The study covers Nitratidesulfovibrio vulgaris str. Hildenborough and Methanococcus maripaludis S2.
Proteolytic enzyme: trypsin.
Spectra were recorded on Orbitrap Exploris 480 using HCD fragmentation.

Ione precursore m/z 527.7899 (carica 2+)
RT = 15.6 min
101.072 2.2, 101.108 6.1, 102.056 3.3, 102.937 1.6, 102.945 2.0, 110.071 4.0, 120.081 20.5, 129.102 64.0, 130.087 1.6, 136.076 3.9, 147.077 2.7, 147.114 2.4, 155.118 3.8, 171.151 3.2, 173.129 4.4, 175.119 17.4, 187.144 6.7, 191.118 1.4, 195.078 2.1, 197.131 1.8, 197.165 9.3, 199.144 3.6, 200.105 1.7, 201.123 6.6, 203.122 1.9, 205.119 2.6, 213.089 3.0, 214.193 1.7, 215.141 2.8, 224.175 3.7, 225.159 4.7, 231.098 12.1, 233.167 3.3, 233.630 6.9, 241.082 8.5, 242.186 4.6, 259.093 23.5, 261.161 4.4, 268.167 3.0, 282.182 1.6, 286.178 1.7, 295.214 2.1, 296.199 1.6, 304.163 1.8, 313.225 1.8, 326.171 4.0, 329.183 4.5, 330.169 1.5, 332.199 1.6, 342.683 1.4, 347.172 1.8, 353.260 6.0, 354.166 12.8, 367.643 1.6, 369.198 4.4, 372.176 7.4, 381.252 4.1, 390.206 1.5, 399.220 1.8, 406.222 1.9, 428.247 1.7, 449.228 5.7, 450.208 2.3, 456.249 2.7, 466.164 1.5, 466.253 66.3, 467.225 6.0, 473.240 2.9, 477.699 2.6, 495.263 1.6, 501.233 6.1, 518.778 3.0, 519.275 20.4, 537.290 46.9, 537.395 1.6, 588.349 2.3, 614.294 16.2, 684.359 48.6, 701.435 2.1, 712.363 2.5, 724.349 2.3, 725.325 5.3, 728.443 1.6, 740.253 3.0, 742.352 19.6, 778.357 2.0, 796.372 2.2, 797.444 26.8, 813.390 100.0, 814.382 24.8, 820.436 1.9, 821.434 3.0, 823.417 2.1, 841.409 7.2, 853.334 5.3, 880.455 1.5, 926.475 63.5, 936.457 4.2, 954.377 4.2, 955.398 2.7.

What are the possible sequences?
#1 KLAQFYER (99%)

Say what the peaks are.
175.12 -> y1, 304.16 -> y2, 467.23 -> y3, 614.29 -> y4, 742.35 -> y5, 813.39 -> y6, 926.48 -> y7, 242.19 -> b2, 313.23 -> b3, 588.35 -> b5, 880.46 -> b7, 724.35 -> y5-18, 725.33 -> y5-17, 224.18 -> b2-18, 225.16 -> b2-17, 295.21 -> b3-18, 296.20 -> b3-17, 101.11 -> a1, 214.19 -> a2, 518.78 -> precursor-18^2, 519.28 -> precursor-17^2, 347.17 -> internal AQF, 101.07 -> imm Q, 102.06 -> imm E, 120.08 -> imm F, 136.08 -> imm Y